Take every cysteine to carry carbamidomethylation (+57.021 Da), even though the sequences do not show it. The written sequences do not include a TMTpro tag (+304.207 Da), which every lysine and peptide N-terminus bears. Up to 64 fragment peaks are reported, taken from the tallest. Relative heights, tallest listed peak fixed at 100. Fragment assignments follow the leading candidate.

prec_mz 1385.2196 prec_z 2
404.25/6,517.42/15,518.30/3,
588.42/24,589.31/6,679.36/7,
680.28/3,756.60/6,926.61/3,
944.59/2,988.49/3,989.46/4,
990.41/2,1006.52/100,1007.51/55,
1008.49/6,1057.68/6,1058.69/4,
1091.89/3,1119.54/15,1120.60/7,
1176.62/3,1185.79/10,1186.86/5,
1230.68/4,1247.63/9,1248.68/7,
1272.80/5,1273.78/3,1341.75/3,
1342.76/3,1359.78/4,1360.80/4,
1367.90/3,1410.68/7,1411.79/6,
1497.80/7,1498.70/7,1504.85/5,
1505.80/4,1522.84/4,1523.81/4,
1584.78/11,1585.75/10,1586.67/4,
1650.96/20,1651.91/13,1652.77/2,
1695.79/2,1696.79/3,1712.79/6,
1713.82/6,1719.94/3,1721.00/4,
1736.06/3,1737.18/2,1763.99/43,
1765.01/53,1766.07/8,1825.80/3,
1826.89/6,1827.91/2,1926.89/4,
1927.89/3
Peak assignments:
679.36 y6+
1006.52 y9+ +PTE
1119.54 y10+ +I
1247.63 y11+ +Q
1410.68 y12+ +Y
1497.80 y13+ +S
1584.78 y14+ +S
1712.79 y15+ +Q
1926.89 y17+ +TL
404.25 b1+ +V
517.42 b2+ +L
588.42 b3+ +A
756.60 b5+ +PA
944.59 b7+ +ST
1057.68 b8+ +L
1185.79 b9+ +Q
1272.80 b10+ +S
1359.78 b11+ +S
1522.84 b12+ +Y
1650.96 b13+ +Q
1763.99 b14+ +I
988.49 y9-H2O+
989.46 y9-NH3+
1230.68 y11-NH3+
1695.79 y15-NH3+
926.61 b7-H2O+
1341.75 b11-H2O+
1504.85 b12-H2O+
1736.06 a14+
518.30 b2+ iso1
589.31 b3+ iso1
680.28 y6+ iso1
990.41 y9-NH3+ iso1
1007.51 y9+ iso1
1058.69 b8+ iso1
1120.60 y10+ iso1
1186.86 b9+ iso1
1248.68 y11+ iso1
1273.78 b10+ iso1
1411.79 y12+ iso1
1498.70 y13+ iso1
1523.81 b12+ iso1
1585.75 y14+ iso1
1651.91 b13+ iso1
1713.82 y15+ iso1
1765.01 b14+ iso1
1927.89 y17+ iso1
Likeliest peptide: VLAPASTLQSSYQIPTENSMTAR - 99%
Mods: only the fixed ones
Theoretical neutral mass: 2768.4339 Da
Precursor mass error: -3.4 ppm
Matched intensity: 89%
Bonds covered: 14 of 22
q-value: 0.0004
Precursor neutral mass: 2768.425 Da
Order not fixed by the main ion series: P4-A5, P15-E17, N18-R23

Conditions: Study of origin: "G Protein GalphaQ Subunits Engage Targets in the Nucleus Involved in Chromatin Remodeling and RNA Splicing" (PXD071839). Sample species: Homo sapiens. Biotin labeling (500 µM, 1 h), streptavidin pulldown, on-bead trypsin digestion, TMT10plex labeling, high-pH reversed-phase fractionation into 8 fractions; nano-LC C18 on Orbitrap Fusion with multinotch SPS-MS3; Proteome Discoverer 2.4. Cleavage enzyme: trypsin. The mass spectrometer used was Orbitrap Fusion, with CID as the fragmentation method. Expect fragment mass errors of up to 0.5 m/z.